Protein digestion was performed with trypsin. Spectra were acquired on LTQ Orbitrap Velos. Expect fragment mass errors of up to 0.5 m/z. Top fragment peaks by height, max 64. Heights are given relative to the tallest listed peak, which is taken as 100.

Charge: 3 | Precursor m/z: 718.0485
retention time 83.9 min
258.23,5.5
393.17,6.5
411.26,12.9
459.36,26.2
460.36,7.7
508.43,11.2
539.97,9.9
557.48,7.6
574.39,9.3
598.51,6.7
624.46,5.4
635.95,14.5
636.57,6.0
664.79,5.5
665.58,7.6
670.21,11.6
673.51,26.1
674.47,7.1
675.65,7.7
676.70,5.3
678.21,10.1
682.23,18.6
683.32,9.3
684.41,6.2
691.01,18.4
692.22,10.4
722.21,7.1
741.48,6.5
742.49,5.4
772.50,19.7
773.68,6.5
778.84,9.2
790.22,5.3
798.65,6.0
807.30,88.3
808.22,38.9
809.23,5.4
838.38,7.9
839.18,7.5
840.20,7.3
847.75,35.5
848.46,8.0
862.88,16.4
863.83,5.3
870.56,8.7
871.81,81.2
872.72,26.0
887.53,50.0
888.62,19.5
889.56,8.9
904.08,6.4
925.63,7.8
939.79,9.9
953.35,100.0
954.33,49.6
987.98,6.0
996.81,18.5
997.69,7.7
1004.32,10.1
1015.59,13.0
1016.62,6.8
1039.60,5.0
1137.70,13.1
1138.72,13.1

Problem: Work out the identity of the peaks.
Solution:
- y4, 459.36
- y5, 574.39
- y6, 673.51
- y7, 772.50
- y8, 887.53
- y9, 1015.59
- y9²⁺, 508.43
- y13²⁺, 722.21
- y14²⁺, 778.84
- y15²⁺, 807.30
- y16²⁺, 871.81
- y17²⁺, 953.35
- y17³⁺, 635.95
- y18²⁺, 996.81
- b3, 411.26
- b10, 1137.70
- b12²⁺, 691.01
- b15²⁺, 847.75
- b16²⁺, 904.08
- b17²⁺, 939.79
- y2-NH3, 258.23
- y8-NH3, 870.56
- b3-H2O, 393.17
- b11-H2O²⁺, 624.46
- y4 iso1, 460.36
- y6 iso1, 674.47
- y7 iso1, 773.68
- y8 iso1, 888.62
- y9 iso1, 1016.62

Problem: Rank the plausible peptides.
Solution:
* C[Carbamidomethyl]SYEGLSKLVKDVVDLAQK - 99%